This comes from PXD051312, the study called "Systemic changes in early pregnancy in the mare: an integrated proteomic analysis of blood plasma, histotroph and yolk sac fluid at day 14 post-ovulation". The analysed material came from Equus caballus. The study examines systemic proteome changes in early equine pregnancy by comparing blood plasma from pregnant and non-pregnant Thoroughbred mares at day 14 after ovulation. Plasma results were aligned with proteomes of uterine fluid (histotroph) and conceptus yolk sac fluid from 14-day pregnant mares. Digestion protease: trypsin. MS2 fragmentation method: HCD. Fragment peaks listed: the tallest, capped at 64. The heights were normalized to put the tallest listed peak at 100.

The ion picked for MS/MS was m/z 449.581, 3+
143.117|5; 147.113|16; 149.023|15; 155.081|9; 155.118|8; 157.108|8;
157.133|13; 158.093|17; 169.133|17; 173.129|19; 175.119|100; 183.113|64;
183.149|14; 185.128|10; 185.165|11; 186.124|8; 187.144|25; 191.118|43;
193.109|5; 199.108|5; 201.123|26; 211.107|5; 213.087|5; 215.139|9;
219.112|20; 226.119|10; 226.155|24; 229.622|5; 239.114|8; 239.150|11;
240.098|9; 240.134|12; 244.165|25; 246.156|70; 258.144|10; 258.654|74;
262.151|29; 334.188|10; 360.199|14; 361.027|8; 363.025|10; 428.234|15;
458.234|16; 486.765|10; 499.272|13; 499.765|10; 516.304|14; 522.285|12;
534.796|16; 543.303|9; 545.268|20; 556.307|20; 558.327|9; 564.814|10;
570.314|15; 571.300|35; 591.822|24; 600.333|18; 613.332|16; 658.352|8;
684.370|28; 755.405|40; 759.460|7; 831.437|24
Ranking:
#1 FALVREDAGGRR	fairly confident
Matched intensity: 33%
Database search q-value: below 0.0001
Source protein: Alpha-1-B glycoprotein (A1BG, F6VJR6)
Position in protein: 344-355
Taxon: Equus caballus
Residues the ladder does not order: L3-D7, A8-R11
Assigned peaks:
mz,ion
157.108,y1-H2O
158.093,y1-NH3
175.119,y1
191.118,a2
219.112,b2
258.654,y5 2+
428.234,y4-NH3
499.272,y5-NH3
516.304,y5
556.307,y10-NH3 2+
564.814,y10 2+
591.822,y11-NH3 2+
600.333,y11 2+
831.437,b7